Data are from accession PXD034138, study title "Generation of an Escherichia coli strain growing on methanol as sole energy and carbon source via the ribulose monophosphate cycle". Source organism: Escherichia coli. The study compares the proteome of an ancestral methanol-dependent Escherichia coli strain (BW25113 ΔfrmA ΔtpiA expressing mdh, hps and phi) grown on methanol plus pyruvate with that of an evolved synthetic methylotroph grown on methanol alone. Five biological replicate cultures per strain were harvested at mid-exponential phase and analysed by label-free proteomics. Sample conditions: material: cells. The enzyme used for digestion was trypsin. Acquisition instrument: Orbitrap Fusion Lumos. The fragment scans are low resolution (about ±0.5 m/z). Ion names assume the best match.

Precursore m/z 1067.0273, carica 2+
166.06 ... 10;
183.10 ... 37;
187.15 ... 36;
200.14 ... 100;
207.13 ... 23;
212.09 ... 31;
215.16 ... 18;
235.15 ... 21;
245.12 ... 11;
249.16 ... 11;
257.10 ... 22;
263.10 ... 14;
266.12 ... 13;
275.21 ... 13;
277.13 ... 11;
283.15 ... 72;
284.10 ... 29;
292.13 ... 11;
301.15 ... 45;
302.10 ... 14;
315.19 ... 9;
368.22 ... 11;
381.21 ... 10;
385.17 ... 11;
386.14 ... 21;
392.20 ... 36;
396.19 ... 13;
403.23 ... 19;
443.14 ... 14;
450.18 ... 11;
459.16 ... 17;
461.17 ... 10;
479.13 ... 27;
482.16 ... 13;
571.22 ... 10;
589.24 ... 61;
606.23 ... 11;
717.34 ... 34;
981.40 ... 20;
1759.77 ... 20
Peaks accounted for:
| m/z | ion |
|---|---|
| 200.14 | b2 or y2-H2O |
| 283.15 | b3-H2O |
| 589.24 | y6 |
| 301.15 | b3 |
| 183.10 | b2-NH3 |
| 717.34 | y7 |
| 257.10 | y3-H2O |
| 386.14 | y4-NH3 or a4 |
| 981.40 | y9 |
| 403.23 | y4 |
| 396.19 | b4-H2O |
| 275.21 | y3 |
| 385.17 | y4-H2O |
| 571.22 | y6-H2O |
Proposed peptide: AQTISFEDFITYKGEQGAK, 0.90
Elemental formula: C96H145N23O32
Theoretical neutral mass: 2132.0426 Da
Precursor error: -1.2 ppm
Explained intensity: 52%
Backbone bonds with an ion: 6 of 18
Protein match: Ribosome-binding ATPase YchF (ychF, P0ABU3)
Residues: 319-337
Species: Escherichia coli
Residues the ladder does not order: A1-T3, I4-I10, T11-Y12, G14-E15, G17-K19